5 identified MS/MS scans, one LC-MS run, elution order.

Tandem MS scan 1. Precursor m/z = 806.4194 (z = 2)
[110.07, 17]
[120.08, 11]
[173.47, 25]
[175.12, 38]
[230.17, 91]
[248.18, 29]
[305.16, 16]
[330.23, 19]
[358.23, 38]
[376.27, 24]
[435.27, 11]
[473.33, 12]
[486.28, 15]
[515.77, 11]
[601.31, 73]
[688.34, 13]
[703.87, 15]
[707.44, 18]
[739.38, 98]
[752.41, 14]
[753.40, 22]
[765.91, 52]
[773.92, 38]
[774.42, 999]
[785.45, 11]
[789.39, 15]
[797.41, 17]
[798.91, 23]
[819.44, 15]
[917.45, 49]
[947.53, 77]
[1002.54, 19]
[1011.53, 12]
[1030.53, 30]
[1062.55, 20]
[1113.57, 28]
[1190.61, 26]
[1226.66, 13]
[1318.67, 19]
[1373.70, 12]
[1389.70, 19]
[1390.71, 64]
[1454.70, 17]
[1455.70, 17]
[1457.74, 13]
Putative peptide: [TMT6plex]-QQDSTQLM[Oxidation]LFR
Posterior probability: 0.99
Modifications: a TMT 6/10/11-plex tag on the N-terminus and oxidation on M8 | Elemental formula: C66[13C]4H115N18[15N]O22S | Protein match: Fumarylacetoacetase-like C-terminal domain-containing protein (CTHT_0056680, G0SCC0)
Peak annotations:
[110.07, 17] [unassigned]
[120.08, 11] [immonium F]
[173.47, 25] [unassigned]
[175.12, 38] [y1]
[230.17, 91] [whole tag]
[248.18, 29] [unassigned]
[305.16, 16] [y2-NH3]
[330.23, 19] [a1]
[358.23, 38] [b1]
[376.27, 24] [unassigned]
[435.27, 11] [y3]
[473.33, 12] [unassigned]
[486.28, 15] [b2]
[515.77, 11] [unassigned]
[601.31, 73] [b3]
[688.34, 13] [b4]
[703.87, 15] [unassigned]
[707.44, 18] [unassigned]
[739.38, 98] [unassigned]
[752.41, 14] [unassigned]
[753.40, 22] [unassigned]
[765.91, 52] [unassigned]
[773.92, 38] [unassigned]
[774.42, 999] [prec-CH4SO 2+]
[785.45, 11] [unassigned]
[789.39, 15] [b5]
[797.41, 17] [prec-H2O 2+]
[798.91, 23] [unassigned]
[819.44, 15] [unassigned]
[917.45, 49] [b6]
[947.53, 77] [y8-CH4SO]
[1002.54, 19] [a7]
[1011.53, 12] [y8]
[1030.53, 30] [b7]
[1062.55, 20] [y9-CH4SO]
[1113.57, 28] [b8-CH4SO]
[1190.61, 26] [y10-CH4SO]
[1226.66, 13] [b9-CH4SO]
[1318.67, 19] [unassigned]
[1373.70, 12] [unassigned]
[1389.70, 19] [unassigned]
[1390.71, 64] [unassigned]
[1454.70, 17] [unassigned]
[1455.70, 17] [unassigned]
[1457.74, 13] [unassigned]

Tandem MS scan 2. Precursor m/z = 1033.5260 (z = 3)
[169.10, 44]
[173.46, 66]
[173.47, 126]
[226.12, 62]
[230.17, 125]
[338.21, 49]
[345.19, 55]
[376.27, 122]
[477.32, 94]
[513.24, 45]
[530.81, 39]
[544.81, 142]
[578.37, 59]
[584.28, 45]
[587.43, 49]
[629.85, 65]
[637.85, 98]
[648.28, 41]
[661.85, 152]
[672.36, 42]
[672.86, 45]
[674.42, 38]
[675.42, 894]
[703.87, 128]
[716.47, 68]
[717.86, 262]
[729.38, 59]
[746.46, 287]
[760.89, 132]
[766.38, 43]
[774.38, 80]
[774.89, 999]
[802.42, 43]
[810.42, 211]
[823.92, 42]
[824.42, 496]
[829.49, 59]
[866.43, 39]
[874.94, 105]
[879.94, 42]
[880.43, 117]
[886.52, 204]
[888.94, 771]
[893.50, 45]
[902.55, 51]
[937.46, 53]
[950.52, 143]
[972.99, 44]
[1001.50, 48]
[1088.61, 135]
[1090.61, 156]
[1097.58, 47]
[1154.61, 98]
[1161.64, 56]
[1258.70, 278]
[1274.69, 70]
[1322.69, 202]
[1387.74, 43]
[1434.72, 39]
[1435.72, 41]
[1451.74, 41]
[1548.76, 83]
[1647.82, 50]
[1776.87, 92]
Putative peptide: [TMT6plex]-K[TMT6plex]EWGEWC[Carbamidomethyl]NVEPAGFGM[Oxidation]APTTK[TMT6plex]
Posterior probability: 0.99
Modifications: a TMT 6/10/11-plex tag on the N-terminus, a TMT 6/10/11-plex tag on K1, carbamidomethylation on C7, oxidation on M16 and a TMT 6/10/11-plex tag on K21 | Elemental formula: C131[13C]12H215N30[15N]3O39S2 | Protein match: Glucanase (CTHT_0042000, G0SAE6)
Peak annotations:
[169.10, 44] [int(PA)]
[173.46, 66] [unassigned]
[173.47, 126] [unassigned]
[226.12, 62] [int(PAG)]
[230.17, 125] [whole tag]
[338.21, 49] [y4 2+]
[345.19, 55] [unassigned]
[376.27, 122] [y1]
[477.32, 94] [y2]
[513.24, 45] [unassigned]
[530.81, 39] [unassigned]
[544.81, 142] [b5 2+]
[578.37, 59] [y3]
[584.28, 45] [unassigned]
[587.43, 49] [b1]
[629.85, 65] [y11-CH4SO 2+]
[637.85, 98] [b6 2+]
[648.28, 41] [unassigned]
[661.85, 152] [y11 2+]
[672.36, 42] [unassigned]
[672.86, 45] [unassigned]
[674.42, 38] [unassigned]
[675.42, 894] [y4]
[703.87, 128] [unassigned]
[716.47, 68] [b2]
[717.86, 262] [b7 2+]
[729.38, 59] [unassigned]
[746.46, 287] [y5]
[760.89, 132] [unassigned]
[766.38, 43] [b8-NH3 2+]
[774.38, 80] [unassigned]
[774.89, 999] [b8 2+]
[802.42, 43] [unassigned]
[810.42, 211] [unassigned]
[823.92, 42] [y14-H2O 2+]
[824.42, 496] [b9 2+]
[829.49, 59] [y6-CH4SO]
[866.43, 39] [unassigned]
[874.94, 105] [unassigned]
[879.94, 42] [b10-H2O 2+]
[880.43, 117] [b10-NH3 2+]
[886.52, 204] [y7-CH4SO]
[888.94, 771] [b10 2+]
[893.50, 45] [y6]
[902.55, 51] [b3]
[937.46, 53] [b11 2+]
[950.52, 143] [y7]
[972.99, 44] [b12 2+]
[1001.50, 48] [b13 2+]
[1088.61, 135] [b5]
[1090.61, 156] [y9-CH4SO]
[1097.58, 47] [y8]
[1154.61, 98] [y9]
[1161.64, 56] [y10-CH4SO]
[1258.70, 278] [y11-CH4SO]
[1274.69, 70] [b6]
[1322.69, 202] [y11]
[1387.74, 43] [y12-CH4SO]
[1434.72, 39] [b7]
[1435.72, 41] [b7 M+1]
[1451.74, 41] [y12]
[1548.76, 83] [b8]
[1647.82, 50] [b9]
[1776.87, 92] [b10]

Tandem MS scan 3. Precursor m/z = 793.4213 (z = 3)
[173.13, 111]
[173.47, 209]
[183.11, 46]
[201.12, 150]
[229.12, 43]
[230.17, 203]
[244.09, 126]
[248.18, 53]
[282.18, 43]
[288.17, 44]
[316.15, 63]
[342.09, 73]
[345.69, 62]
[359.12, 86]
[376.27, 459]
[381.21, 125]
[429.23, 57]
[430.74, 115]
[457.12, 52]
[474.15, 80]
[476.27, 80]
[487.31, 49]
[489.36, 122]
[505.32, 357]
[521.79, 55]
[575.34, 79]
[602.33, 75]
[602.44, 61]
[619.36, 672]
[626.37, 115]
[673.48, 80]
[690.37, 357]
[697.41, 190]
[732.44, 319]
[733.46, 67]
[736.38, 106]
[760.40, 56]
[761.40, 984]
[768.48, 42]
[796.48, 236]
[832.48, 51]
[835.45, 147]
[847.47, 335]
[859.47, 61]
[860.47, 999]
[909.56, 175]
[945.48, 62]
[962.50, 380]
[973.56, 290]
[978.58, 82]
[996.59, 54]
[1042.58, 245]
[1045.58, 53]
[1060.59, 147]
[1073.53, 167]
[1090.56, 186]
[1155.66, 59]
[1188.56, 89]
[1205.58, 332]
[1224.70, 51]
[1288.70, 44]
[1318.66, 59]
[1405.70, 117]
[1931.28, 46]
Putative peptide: [TMT6plex]-M[Oxidation]VVDAVLSLDQDDLNEK[TMT6plex]
Posterior probability: 0.99
Modifications: a TMT 6/10/11-plex tag on the N-terminus, oxidation on M1 and a TMT 6/10/11-plex tag on K17 | Elemental formula: C96[13C]8H174N22[15N]2O36S | Protein match: T-complex protein 1 subunit eta (CTHT_0018870, G0S2X8)
Peak annotations:
[173.13, 111] [int(LS-CO)]
[173.47, 209] [unassigned]
[183.11, 46] [int(LS-H2O)]
[201.12, 150] [int(LS)]
[229.12, 43] [int(LD)]
[230.17, 203] [whole tag]
[244.09, 126] [int(DQ)]
[248.18, 53] [unassigned]
[282.18, 43] [unassigned]
[288.17, 44] [unassigned]
[316.15, 63] [int(SLD)]
[342.09, 73] [unassigned]
[345.69, 62] [unassigned]
[359.12, 86] [int(DQD)]
[376.27, 459] [y1]
[381.21, 125] [unassigned]
[429.23, 57] [int(LSLD)]
[430.74, 115] [unassigned]
[457.12, 52] [unassigned]
[474.15, 80] [int(DQDD)]
[476.27, 80] [b2]
[487.31, 49] [y2-H2O]
[489.36, 122] [unassigned]
[505.32, 357] [y2]
[521.79, 55] [unassigned]
[575.34, 79] [b3]
[602.33, 75] [y3-NH3]
[602.44, 61] [unassigned]
[619.36, 672] [y3]
[626.37, 115] [b4-CH4SO]
[673.48, 80] [unassigned]
[690.37, 357] [b4]
[697.41, 190] [b5-CH4SO]
[732.44, 319] [y4]
[733.46, 67] [unassigned]
[736.38, 106] [unassigned]
[760.40, 56] [unassigned]
[761.40, 984] [b5]
[768.48, 42] [unassigned]
[796.48, 236] [b6-CH4SO]
[832.48, 51] [a6]
[835.45, 147] [unassigned]
[847.47, 335] [y5]
[859.47, 61] [unassigned]
[860.47, 999] [b6]
[909.56, 175] [b7-CH4SO]
[945.48, 62] [y6-NH3]
[962.50, 380] [y6]
[973.56, 290] [b7]
[978.58, 82] [unassigned]
[996.59, 54] [b8-CH4SO]
[1042.58, 245] [b8-H2O]
[1045.58, 53] [unassigned]
[1060.59, 147] [b8]
[1073.53, 167] [y7-NH3]
[1090.56, 186] [y7]
[1155.66, 59] [b9-H2O]
[1188.56, 89] [y8-NH3]
[1205.58, 332] [y8]
[1224.70, 51] [b10-CH4SO]
[1288.70, 44] [b10]
[1318.66, 59] [y9]
[1405.70, 117] [y10]
[1931.28, 46] [unassigned]

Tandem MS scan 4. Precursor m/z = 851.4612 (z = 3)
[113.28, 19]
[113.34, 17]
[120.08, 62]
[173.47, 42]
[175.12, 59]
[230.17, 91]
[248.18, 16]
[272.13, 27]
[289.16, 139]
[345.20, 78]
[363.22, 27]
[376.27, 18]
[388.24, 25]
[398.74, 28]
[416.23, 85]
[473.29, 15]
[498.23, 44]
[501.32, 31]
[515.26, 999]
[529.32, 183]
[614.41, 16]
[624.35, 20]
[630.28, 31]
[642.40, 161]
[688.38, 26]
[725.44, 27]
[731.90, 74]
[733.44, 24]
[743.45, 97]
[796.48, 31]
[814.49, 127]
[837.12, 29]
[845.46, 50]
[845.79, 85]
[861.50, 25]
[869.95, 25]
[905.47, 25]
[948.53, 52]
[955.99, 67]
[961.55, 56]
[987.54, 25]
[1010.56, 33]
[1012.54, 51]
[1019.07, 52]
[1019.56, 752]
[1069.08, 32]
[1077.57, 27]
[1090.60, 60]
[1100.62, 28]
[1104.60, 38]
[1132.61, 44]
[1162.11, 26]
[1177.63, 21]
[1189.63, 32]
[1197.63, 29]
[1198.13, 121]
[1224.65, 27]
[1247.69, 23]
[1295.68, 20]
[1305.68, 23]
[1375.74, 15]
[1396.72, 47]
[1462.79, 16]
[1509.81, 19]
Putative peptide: [TMT6plex]-DALITAFESGAFLK[TMT6plex]DPENR
Posterior probability: 0.99
Modifications: a TMT 6/10/11-plex tag on the N-terminus and a TMT 6/10/11-plex tag on K14 | Elemental formula: C109[13C]8H184N26[15N]2O35 | Protein match: ER membrane protein complex subunit 3 (CTHT_0009180, G0S090)
Peak annotations:
[113.28, 19] [unassigned]
[113.34, 17] [unassigned]
[120.08, 62] [immonium F]
[173.47, 42] [unassigned]
[175.12, 59] [y1]
[230.17, 91] [whole tag]
[248.18, 16] [unassigned]
[272.13, 27] [y2-NH3]
[289.16, 139] [y2]
[345.20, 78] [b1]
[363.22, 27] [unassigned]
[376.27, 18] [unassigned]
[388.24, 25] [a2]
[398.74, 28] [unassigned]
[416.23, 85] [b2]
[473.29, 15] [int(K[TMT6plex]D)]
[498.23, 44] [y4-NH3]
[501.32, 31] [a3]
[515.26, 999] [y4]
[529.32, 183] [b3]
[614.41, 16] [a4]
[624.35, 20] [y8 2+]
[630.28, 31] [y5]
[642.40, 161] [b4]
[688.38, 26] [y10 2+]
[725.44, 27] [b5-H2O]
[731.90, 74] [y11 2+]
[733.44, 24] [int(FLK[TMT6plex]D)]
[743.45, 97] [b5]
[796.48, 31] [unassigned]
[814.49, 127] [b6]
[837.12, 29] [unassigned]
[845.46, 50] [prec-H2O 3+]
[845.79, 85] [prec-NH3 3+]
[861.50, 25] [unassigned]
[869.95, 25] [y13 2+]
[905.47, 25] [y14 2+]
[948.53, 52] [unassigned]
[955.99, 67] [y15 2+]
[961.55, 56] [b7]
[987.54, 25] [y6]
[1010.56, 33] [b15-H2O 2+]
[1012.54, 51] [y16 2+]
[1019.07, 52] [unassigned]
[1019.56, 752] [b15 2+]
[1069.08, 32] [y17 2+]
[1077.57, 27] [unassigned]
[1090.60, 60] [b8]
[1100.62, 28] [y7]
[1104.60, 38] [y18 2+]
[1132.61, 44] [b17 2+]
[1162.11, 26] [unassigned]
[1177.63, 21] [b9]
[1189.63, 32] [b18 2+]
[1197.63, 29] [unassigned]
[1198.13, 121] [unassigned]
[1224.65, 27] [unassigned]
[1247.69, 23] [y8]
[1295.68, 20] [unassigned]
[1305.68, 23] [b11]
[1375.74, 15] [y10]
[1396.72, 47] [unassigned]
[1462.79, 16] [y11]
[1509.81, 19] [unassigned]

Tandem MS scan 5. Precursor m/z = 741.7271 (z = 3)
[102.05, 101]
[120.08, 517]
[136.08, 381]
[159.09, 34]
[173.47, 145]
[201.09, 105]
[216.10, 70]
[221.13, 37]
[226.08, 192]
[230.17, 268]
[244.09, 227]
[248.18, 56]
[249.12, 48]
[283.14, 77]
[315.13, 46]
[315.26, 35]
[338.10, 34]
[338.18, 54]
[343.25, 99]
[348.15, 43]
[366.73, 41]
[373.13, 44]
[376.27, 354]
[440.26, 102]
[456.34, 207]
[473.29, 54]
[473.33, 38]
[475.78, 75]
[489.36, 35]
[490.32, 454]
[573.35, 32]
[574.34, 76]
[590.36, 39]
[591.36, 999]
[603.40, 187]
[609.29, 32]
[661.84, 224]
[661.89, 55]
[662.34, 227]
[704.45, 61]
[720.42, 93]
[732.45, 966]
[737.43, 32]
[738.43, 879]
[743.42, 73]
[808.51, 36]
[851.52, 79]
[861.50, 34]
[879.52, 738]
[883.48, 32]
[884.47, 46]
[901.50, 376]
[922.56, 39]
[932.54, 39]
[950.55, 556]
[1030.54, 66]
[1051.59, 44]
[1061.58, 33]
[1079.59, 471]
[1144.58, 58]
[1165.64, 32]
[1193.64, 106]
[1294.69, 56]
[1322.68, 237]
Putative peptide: [TMT6plex]-LIFEFAENEYFTNK[TMT6plex]
Posterior probability: 0.99
Modifications: a TMT 6/10/11-plex tag on the N-terminus and a TMT 6/10/11-plex tag on K14 | Elemental formula: C100[13C]8H157N19[15N]2O29 | Protein match: Putative nucleosome assembly protein (CTHT_0028090, G0S7G8)
Peak annotations:
[102.05, 101] [immonium E]
[120.08, 517] [immonium F]
[136.08, 381] [immonium Y]
[159.09, 34] [unassigned]
[173.47, 145] [unassigned]
[201.09, 105] [int(AE)]
[216.10, 70] [int(TN)]
[221.13, 37] [int(FT-CO)]
[226.08, 192] [int(EN-H2O)]
[230.17, 268] [whole tag]
[244.09, 227] [int(EN)]
[248.18, 56] [unassigned]
[249.12, 48] [int(FT)]
[283.14, 77] [unassigned]
[315.13, 46] [int(AEN)]
[315.26, 35] [a1]
[338.10, 34] [unassigned]
[338.18, 54] [unassigned]
[343.25, 99] [b1]
[348.15, 43] [int(EFA)]
[366.73, 41] [unassigned]
[373.13, 44] [int(ENE)]
[376.27, 354] [y1]
[440.26, 102] [unassigned]
[456.34, 207] [b2]
[473.29, 54] [y2-NH3]
[473.33, 38] [unassigned]
[475.78, 75] [unassigned]
[489.36, 35] [unassigned]
[490.32, 454] [y2]
[573.35, 32] [y3-H2O]
[574.34, 76] [y3-NH3]
[590.36, 39] [unassigned]
[591.36, 999] [y3]
[603.40, 187] [b3]
[609.29, 32] [unassigned]
[661.84, 224] [unassigned]
[661.89, 55] [unassigned]
[662.34, 227] [unassigned]
[704.45, 61] [a4]
[720.42, 93] [y4-H2O]
[732.45, 966] [b4]
[737.43, 32] [unassigned]
[738.43, 879] [y4]
[743.42, 73] [unassigned]
[808.51, 36] [unassigned]
[851.52, 79] [a5]
[861.50, 34] [b5-H2O]
[879.52, 738] [b5]
[883.48, 32] [y5-H2O]
[884.47, 46] [y5-NH3]
[901.50, 376] [y5]
[922.56, 39] [a6]
[932.54, 39] [b6-H2O]
[950.55, 556] [b6]
[1030.54, 66] [y6]
[1051.59, 44] [a7]
[1061.58, 33] [b7-H2O]
[1079.59, 471] [b7]
[1144.58, 58] [y7]
[1165.64, 32] [a8]
[1193.64, 106] [b8]
[1294.69, 56] [a9]
[1322.68, 237] [b9]

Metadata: The sample was taken from Thermochaetoides thermophila. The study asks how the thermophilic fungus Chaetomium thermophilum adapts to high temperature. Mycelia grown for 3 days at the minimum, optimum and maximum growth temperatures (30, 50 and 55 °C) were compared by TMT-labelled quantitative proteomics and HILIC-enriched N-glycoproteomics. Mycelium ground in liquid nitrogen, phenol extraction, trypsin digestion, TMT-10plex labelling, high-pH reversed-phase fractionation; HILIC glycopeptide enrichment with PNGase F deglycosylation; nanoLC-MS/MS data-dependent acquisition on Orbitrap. Sample details: strain: CGMCC 3.17990; material: mycelium; medium: CCM medium; time: 3 days growth; temperature: 30, 50 and 55 °C mixed in one TMT set; fraction: 7. The sample was digested using trypsin. MS/MS on Q Exactive Plus, fragmentation by HCD.